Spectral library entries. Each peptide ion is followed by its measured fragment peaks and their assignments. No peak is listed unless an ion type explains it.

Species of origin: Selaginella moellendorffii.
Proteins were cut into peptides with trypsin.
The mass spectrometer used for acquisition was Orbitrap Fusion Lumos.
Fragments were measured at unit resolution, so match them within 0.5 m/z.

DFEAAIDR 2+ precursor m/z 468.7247
235.19	23	a(2)
263.16	31	b(2)
290.24	15	y(2)
374.30	9	b(3)-H2O
392.25	29	b(3)
393.34	7	b(3) M+1
403.36	30	y(3)
445.37	12	b(4)-H2O
460.04	68	precursor-H2O 2+
474.33	8	y(4)
534.32	31	b(5)
535.41	11	b(5) M+1
545.45	59	y(5)
546.51	23	y(5) M+1
629.36	6	b(6)-H2O
647.49	25	b(6)
674.50	100	y(6)
675.47	42	y(6) M+1
Probability correct: 98%

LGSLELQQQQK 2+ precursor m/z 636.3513
385.34	6	y(3)-H2O
531.19	21	y(4)
613.43	13	b(6)
627.68	100	precursor-H2O 2+
659.52	18	y(5)
723.42	9	b(7)-H2O
741.57	6	b(7)
772.72	18	y(6)
869.72	7	b(8)
901.72	23	y(7)
Probability correct: 99%